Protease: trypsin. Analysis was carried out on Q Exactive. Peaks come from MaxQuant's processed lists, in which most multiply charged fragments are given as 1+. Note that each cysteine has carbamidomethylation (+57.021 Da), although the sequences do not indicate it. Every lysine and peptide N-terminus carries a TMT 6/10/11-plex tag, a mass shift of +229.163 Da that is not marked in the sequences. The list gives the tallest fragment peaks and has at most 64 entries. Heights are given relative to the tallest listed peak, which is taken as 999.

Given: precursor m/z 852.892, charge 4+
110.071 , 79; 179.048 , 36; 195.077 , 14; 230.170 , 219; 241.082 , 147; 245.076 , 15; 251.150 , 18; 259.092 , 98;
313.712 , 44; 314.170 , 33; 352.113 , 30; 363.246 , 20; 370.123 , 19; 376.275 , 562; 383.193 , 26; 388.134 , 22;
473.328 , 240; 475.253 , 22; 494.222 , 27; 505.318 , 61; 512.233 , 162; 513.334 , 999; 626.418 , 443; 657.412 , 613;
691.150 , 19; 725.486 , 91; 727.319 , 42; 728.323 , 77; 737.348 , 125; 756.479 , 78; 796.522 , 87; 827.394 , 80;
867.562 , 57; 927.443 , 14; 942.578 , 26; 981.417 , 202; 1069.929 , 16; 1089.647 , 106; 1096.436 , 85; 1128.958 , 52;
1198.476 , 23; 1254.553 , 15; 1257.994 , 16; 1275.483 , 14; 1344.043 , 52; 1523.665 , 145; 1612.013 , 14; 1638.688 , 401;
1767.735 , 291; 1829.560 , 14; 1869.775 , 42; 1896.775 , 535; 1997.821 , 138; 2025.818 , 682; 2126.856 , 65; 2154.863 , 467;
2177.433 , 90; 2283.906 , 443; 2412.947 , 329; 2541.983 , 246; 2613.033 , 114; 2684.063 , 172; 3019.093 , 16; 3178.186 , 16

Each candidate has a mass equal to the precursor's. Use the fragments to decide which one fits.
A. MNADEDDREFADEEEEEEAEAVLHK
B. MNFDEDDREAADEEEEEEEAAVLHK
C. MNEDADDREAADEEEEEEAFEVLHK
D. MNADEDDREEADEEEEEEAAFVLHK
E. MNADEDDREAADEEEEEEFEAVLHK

Option: B; peptide: MNFDEDDREAADEEEEEEEAAVLHK. Per candidate, the matched b and y ions number 18 for A, 23 for B, 8 for C, 8 for D and 10 for E.

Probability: 0.99
Annotation: y(1) (376.275); y(2) (513.334); y(3) (626.418); y(3)^2+ (313.712); y(4) (725.486); y(4)^2+ (363.246); y(5) (796.522); y(6) (867.562); b(2) (475.253); b(4) (737.348); b(6) (981.417); b(7) (1096.436); b(11) (1523.665); b(12) (1638.688); b(13) (1767.735); b(14) (1896.775); b(15) (2025.818); b(16) (2154.863); b(17) (2283.906); b(18) (2412.947); b(19) (2541.983); b(20) (2613.033); b(21) (2684.063); a(15) (1997.821); a(16) (2126.856); internal EE-18 (241.082); internal DE (245.076); internal LH (251.150); internal EE (259.092); internal EEE-18 (370.123); internal EEE (388.134); Imm-H (110.071); tag ion (230.170)